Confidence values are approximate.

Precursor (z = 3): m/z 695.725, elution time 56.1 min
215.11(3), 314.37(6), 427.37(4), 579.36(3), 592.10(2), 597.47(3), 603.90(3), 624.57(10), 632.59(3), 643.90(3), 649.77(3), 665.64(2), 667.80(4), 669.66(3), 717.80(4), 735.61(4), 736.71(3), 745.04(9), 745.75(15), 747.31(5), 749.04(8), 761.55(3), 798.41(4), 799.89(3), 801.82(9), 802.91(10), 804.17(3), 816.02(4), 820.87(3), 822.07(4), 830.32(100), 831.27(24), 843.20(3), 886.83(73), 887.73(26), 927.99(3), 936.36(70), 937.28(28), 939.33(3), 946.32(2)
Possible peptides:
#1 TLVLGLVNSTLTIEEFHAK - 0.90
Formula: C95H157N23O29 | Calculated monoisotopic mass: 2084.1518 Da | Matched intensity: 61% | Bond coverage: 5 of 18 | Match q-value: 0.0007 | Species: Mus musculus | Measured neutral mass: 2084.153 Da
Peak labels:
215.11(3) b2, 314.37(6) b3, 427.37(4) b4, 579.36(3) b6-H2O, 592.10(2) ?, 597.47(3) b6, 603.90(3) ?, 624.57(10) y17(3+), 632.59(3) ?, 643.90(3) ?, 649.77(3) ?, 665.64(2) ?, 667.80(4) ?, 669.66(3) ?, 717.80(4) ?, 735.61(4) ?, 736.71(3) ?, 745.04(9) y13(2+), 745.75(15) ?, 747.31(5) ?, 749.04(8) ?, 761.55(3) ?, 798.41(4) ?, 799.89(3) ?, 801.82(9) y14(2+), 802.91(10) ?, 804.17(3) ?, 816.02(4) ?, 820.87(3) ?, 822.07(4) ?, 830.32(100) y15(2+), 831.27(24) ?, 843.20(3) ?, 886.83(73) y16(2+), 887.73(26) ?, 927.99(3) ?, 936.36(70) y17(2+), 937.28(28) ?, 939.33(3) ?, 946.32(2) ?

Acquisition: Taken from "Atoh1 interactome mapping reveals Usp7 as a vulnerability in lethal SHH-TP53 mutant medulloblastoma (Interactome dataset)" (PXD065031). The sample was sourced from Mus musculus. Proteolysis was carried out with trypsin. Mass spectrometer LTQ Orbitrap Velos, fragmentation CID. Expect fragment mass errors of up to 0.5 m/z.